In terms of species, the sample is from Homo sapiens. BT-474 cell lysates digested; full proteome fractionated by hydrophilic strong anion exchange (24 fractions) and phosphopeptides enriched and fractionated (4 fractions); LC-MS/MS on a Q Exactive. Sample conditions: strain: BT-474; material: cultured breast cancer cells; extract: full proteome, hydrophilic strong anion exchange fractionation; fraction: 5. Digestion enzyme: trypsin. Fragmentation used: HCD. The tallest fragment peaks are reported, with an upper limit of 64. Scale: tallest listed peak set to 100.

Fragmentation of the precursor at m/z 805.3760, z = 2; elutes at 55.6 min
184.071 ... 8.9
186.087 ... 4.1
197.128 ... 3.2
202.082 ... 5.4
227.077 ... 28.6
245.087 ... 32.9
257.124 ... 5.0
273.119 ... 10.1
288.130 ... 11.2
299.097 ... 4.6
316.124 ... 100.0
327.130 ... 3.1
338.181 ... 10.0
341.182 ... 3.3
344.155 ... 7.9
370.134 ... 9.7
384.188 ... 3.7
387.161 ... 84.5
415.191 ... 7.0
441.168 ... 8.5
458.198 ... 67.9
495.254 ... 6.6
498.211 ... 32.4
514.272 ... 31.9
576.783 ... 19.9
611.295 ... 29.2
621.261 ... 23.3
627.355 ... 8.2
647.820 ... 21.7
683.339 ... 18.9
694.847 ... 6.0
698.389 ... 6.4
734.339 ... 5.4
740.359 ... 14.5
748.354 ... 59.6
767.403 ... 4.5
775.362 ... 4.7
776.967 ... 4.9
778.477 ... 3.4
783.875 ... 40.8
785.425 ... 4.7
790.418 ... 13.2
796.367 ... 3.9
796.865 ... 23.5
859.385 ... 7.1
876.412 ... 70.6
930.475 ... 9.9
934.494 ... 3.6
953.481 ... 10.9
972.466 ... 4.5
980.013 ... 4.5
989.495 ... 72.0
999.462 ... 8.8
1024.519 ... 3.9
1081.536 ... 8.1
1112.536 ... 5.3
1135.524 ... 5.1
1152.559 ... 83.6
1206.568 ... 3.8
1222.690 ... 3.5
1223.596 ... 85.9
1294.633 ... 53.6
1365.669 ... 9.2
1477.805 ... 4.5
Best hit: (+43.01)-SNAAAYLQHLC(+57.02)YR (prob. 99%)
PTMs: carbamylation on the N-terminus and carbamidomethylation on C11; Molecular formula: C69H104N22O21S; Calculated mass: 1608.7467 Da; Precursor mass error: -5.8 ppm; From protein: Catenin delta-1 (CTNND1, O60716); Location: 384-396
Ion assignments:
184.071 ... 8.9 <none>
186.087 ... 4.1 <NA internal>
197.128 ... 3.2 <none>
202.082 ... 5.4 <none>
227.077 ... 28.6 <b2-H2O>
245.087 ... 32.9 <b2>
257.124 ... 5.0 <NAA internal>
273.119 ... 10.1 <none>
288.130 ... 11.2 <a3>
299.097 ... 4.6 <b3-NH3>
316.124 ... 100.0 <b3>
327.130 ... 3.1 <none>
338.181 ... 10.0 <y2>
341.182 ... 3.3 <none>
344.155 ... 7.9 <none>
370.134 ... 9.7 <b4-NH3>
384.188 ... 3.7 <none>
387.161 ... 84.5 <b4>
415.191 ... 7.0 <none>
441.168 ... 8.5 <b5-NH3>
458.198 ... 67.9 <b5>
495.254 ... 6.6 <y7++>
498.211 ... 32.4 <y3>
514.272 ... 31.9 <none>
576.783 ... 19.9 <y8++>
611.295 ... 29.2 <y4>
621.261 ... 23.3 <b6>
627.355 ... 8.2 <none>
647.820 ... 21.7 <y10++>
683.339 ... 18.9 <y11++>
694.847 ... 6.0 <none>
698.389 ... 6.4 <none>
734.339 ... 5.4 <b7>
740.359 ... 14.5 <y12++>
748.354 ... 59.6 <y5>
767.403 ... 4.5 <none>
775.362 ... 4.7 <none>
776.967 ... 4.9 <none>
778.477 ... 3.4 <none>
783.875 ... 40.8 <none>
785.425 ... 4.7 <none>
790.418 ... 13.2 <none>
796.367 ... 3.9 <precursor-H2O++>
796.865 ... 23.5 <precursor-NH3++>
859.385 ... 7.1 <y6-NH3>
876.412 ... 70.6 <y6>
930.475 ... 9.9 <none>
934.494 ... 3.6 <none>
953.481 ... 10.9 <none>
972.466 ... 4.5 <y7-NH3>
980.013 ... 4.5 <none>
989.495 ... 72.0 <y7>
999.462 ... 8.8 <b9>
1024.519 ... 3.9 <none>
1081.536 ... 8.1 <none>
1112.536 ... 5.3 <b10>
1135.524 ... 5.1 <y8-NH3>
1152.559 ... 83.6 <y8>
1206.568 ... 3.8 <y9-NH3>
1222.690 ... 3.5 <none>
1223.596 ... 85.9 <y9>
1294.633 ... 53.6 <y10>
1365.669 ... 9.2 <y11>
1477.805 ... 4.5 <none>